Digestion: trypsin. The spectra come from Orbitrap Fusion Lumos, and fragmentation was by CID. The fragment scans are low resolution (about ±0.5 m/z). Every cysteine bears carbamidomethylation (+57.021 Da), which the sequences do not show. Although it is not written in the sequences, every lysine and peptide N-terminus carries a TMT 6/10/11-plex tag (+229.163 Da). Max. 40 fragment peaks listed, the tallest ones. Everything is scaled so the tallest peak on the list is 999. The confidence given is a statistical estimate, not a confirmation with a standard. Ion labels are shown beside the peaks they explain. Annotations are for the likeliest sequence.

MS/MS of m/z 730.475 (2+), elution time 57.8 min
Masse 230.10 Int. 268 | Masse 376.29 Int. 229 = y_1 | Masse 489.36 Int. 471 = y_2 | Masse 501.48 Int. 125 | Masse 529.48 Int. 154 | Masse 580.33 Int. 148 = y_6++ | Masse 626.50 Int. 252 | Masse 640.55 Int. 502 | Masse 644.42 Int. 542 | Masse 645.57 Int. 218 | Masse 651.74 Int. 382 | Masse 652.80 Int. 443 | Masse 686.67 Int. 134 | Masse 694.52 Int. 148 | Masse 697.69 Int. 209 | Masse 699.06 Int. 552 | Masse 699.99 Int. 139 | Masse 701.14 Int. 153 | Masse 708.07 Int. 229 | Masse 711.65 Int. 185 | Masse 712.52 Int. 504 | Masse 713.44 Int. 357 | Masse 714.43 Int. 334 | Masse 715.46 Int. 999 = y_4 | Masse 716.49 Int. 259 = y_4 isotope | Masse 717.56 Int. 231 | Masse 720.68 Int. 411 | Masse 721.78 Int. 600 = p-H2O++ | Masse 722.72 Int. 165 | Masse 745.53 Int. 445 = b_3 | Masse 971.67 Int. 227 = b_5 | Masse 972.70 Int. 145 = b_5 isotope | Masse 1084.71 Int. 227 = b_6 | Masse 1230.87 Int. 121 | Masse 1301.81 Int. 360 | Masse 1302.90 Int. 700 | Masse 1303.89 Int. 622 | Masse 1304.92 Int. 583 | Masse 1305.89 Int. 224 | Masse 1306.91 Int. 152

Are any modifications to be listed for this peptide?
None.

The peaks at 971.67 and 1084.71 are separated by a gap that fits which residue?
Here the gap is 113.04, a match for leucine or isoleucine (L/I) with its residue mass of 113.08.

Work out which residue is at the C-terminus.
It is lysine (K).

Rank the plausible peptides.
ASKPEIK (prob. 95%)